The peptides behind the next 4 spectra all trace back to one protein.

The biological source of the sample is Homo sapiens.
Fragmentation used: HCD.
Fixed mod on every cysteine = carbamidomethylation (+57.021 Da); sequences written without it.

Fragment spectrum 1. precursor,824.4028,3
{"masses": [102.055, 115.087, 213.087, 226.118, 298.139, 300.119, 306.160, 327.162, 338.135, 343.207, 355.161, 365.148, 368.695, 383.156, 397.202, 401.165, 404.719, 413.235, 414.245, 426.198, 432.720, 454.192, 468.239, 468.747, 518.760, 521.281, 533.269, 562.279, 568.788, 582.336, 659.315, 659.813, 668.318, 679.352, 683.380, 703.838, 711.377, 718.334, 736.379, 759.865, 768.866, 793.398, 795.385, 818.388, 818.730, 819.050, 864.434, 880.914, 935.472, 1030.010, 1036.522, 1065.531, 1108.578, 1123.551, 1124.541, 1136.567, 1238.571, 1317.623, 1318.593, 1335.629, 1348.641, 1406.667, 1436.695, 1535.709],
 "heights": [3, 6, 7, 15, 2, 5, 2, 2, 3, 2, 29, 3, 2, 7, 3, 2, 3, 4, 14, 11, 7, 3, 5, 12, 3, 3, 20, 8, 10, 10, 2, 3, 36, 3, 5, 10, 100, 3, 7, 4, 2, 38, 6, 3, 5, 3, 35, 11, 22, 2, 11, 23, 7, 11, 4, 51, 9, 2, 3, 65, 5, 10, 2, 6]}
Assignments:
- y2 +RM, 306.160
- y4 +SK, 521.281
- y6 +SA, 679.352
- y7 +G, 736.379
- y7^2+, 368.695
- y8 +G, 793.398
- y8^2+, 397.202
- y9 +A, 864.434
- y9^2+, 432.720
- y10 +A, 935.472
- y10^2+, 468.239
- y11 +T, 1036.522
- y11^2+, 518.760
- y12 +S, 1123.551
- y12^2+, 562.279
- y13 +D, 1238.571
- y14 +P, 1335.629
- y14^2+, 668.318
- y15 +A, 1406.667
- y15^2+, 703.838
- y16 +E, 1535.709
- y18^2+ +PQ, 880.914
- b3 +SRV, 343.207
- b4 +A, 414.245
- b6 +PA, 582.336
- b7 +E, 711.377
- b8^2+ +P, 404.719
- b9^2+ +Q, 468.747
- b10 +E, 1065.531
- b10^2+, 533.269
- b11 +A, 1136.567
- b11^2+, 568.788
- b13 +PD, 1348.641
- b15^2+ +ST, 768.866
- y14-18, 1317.623
- y14-17, 1318.593
- y14-18^2+, 659.315
- b15-18^2+, 759.865
- b16-18^2+, 795.385
- a7, 683.380
- a11, 1108.578
- p-17^3+, 818.730
- int PD, 213.087
- int PQ, 226.118
- int PAE, 298.139
- int PDS, 300.119
- int EPQ, 355.161
- int PDST, 401.165
- int AEPQ, 426.198
- imm. E, 102.055
- y14-18^2+ isotope, 659.813
First choice: SRVAPAEPQEAPDSTAAGGSASKRM
Certainty: 0.99

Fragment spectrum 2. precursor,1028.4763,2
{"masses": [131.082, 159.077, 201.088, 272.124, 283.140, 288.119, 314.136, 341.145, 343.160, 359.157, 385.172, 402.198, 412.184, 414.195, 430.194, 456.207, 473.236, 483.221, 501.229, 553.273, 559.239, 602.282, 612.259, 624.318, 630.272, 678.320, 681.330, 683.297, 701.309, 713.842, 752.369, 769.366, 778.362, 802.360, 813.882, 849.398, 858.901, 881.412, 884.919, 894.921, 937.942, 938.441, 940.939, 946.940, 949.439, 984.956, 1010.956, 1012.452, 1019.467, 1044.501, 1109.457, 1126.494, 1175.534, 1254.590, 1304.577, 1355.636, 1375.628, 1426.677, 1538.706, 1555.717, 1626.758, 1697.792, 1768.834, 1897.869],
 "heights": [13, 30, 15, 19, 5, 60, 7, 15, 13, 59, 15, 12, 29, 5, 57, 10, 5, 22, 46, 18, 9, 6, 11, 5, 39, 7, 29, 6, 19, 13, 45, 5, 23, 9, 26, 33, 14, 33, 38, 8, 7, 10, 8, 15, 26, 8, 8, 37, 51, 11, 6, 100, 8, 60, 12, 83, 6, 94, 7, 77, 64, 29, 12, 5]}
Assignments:
- y5, 553.273
- y7 +GA, 681.330
- y8 +A, 752.369
- y9 +E, 881.412
- y10 +M, 1012.452
- y11 +N, 1126.494
- y12 +K, 1254.590
- y13 +T, 1355.636
- y13^2+, 678.320
- y14 +A, 1426.677
- y14^2+, 713.842
- y15 +E, 1555.717
- y15^2+, 778.362
- y16 +A, 1626.758
- y16^2+, 813.882
- y17 +A, 1697.792
- y17^2+, 849.398
- y18 +A, 1768.834
- y18^2+, 884.919
- y19 +E, 1897.869
- y19^2+, 949.439
- y20^2+ +A, 984.956
- b2 +SA, 159.077
- b3 +E, 288.119
- b4 +A, 359.157
- b5 +A, 430.194
- b6 +A, 501.229
- b7 +E, 630.272
- b8 +A, 701.309
- b9 +T, 802.360
- b11 +KN, 1044.501
- b12 +M, 1175.534
- b13 +E, 1304.577
- b14 +A, 1375.628
- b18^2+, 858.901
- b20^2+ +AS, 937.942
- b4-18, 341.145
- b5-18, 412.184
- b6-18, 483.221
- b7-18, 612.259
- b8-18, 683.297
- a2, 131.082
- a5, 402.198
- a6, 473.236
- a7, 602.282
- p-18^2+, 1019.467
- int AE, 201.088
- int AEA, 272.124
- int AEAA, 343.160
- b20^2+ isotope, 938.441
First choice: SAEAAAEATKNMEAGAGRASY
Certainty: 0.99

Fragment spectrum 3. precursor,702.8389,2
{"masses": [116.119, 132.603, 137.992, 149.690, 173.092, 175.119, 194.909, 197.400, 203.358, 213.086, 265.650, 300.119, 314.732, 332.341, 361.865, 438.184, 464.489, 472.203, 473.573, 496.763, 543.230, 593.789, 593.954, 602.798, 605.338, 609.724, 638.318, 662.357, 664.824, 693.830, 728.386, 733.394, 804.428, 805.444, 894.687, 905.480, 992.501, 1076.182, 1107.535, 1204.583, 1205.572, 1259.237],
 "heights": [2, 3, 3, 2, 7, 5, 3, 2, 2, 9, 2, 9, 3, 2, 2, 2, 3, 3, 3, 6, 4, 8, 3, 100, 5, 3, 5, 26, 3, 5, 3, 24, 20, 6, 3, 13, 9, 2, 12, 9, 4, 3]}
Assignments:
- y1 +R, 175.119
- y6, 605.338
- y7 +G, 662.357
- y8 +A, 733.394
- y9 +A, 804.428
- y10 +T, 905.480
- y11 +S, 992.501
- y11^2+, 496.763
- y12 +D, 1107.535
- y13 +P, 1204.583
- y13^2+, 602.798
- y14^2+ +A, 638.318
- y13-18^2+, 593.789
- a2, 173.092
- p-18^2+, 693.830
- int PD, 213.086
- int PDS, 300.119
- int PDSTA, 472.203
First choice: EAPDSTAAGGSASKR
Certainty: 0.99

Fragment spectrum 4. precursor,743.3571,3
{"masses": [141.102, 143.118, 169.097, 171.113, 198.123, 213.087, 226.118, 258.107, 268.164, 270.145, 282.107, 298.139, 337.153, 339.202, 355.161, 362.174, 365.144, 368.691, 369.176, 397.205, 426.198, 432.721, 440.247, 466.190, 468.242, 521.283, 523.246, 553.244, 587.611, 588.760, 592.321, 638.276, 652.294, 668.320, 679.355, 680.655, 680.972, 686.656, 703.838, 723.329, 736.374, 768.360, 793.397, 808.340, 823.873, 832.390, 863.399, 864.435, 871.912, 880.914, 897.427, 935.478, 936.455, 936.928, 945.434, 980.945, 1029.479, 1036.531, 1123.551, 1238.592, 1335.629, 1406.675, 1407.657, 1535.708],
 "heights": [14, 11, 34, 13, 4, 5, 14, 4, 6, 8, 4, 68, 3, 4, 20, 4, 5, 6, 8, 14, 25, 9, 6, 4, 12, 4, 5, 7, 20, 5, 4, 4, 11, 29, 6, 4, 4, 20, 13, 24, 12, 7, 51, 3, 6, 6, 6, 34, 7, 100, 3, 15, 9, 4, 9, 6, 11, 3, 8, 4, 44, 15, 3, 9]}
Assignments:
- y4, 521.283
- y5 +A, 592.321
- y6 +S, 679.355
- y7 +G, 736.374
- y7^2+, 368.691
- y8 +G, 793.397
- y8^2+, 397.205
- y9 +A, 864.435
- y9^2+, 432.721
- y10 +A, 935.478
- y11 +T, 1036.531
- y12 +S, 1123.551
- y13 +D, 1238.592
- y14 +P, 1335.629
- y14^2+, 668.320
- y15 +A, 1406.675
- y15^2+, 703.838
- y16 +E, 1535.708
- y16^2+, 768.360
- y17^2+ +Q, 832.390
- y18^2+ +P, 880.914
- y19^2+ +E, 945.434
- y20^2+ +A, 980.945
- y21^2+ +P, 1029.479
- y21^3+, 686.656
- b2 +VA, 171.113
- b3 +P, 268.164
- b4 +A, 339.202
- b5 +E, 468.242
- y17-17^2+, 823.873
- y18-18^2+, 871.912
- y19-17^2+, 936.928
- a2, 143.118
- a5, 440.247
- int AP-28, 141.102
- int AP, 169.097
- int PQ-28, 198.123
- int PD, 213.087
- int PQ, 226.118
- int QE, 258.107
- int PAE, 298.139
- int EPQ-18, 337.153
- int EPQ, 355.161
- int APAE, 369.176
- int AEPQ, 426.198
- int PQEAPD, 638.276
- int PAEPQE, 652.294
First choice: VAPAEPQEAPDSTAAGGSASKRM
Certainty: 0.99

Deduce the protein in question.
Triokinase/FMN cyclase (TKFC, Q3LXA3).

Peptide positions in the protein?
SRVAPAEPQEAPDSTAAGGSASKRM (350-374), VAPAEPQEAPDSTAAGGSASKRM (352-374), EAPDSTAAGGSASKR (359-373), SAEAAAEATKNMEAGAGRASY (526-546).

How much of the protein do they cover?
8% of the protein: 46 of 575 residues.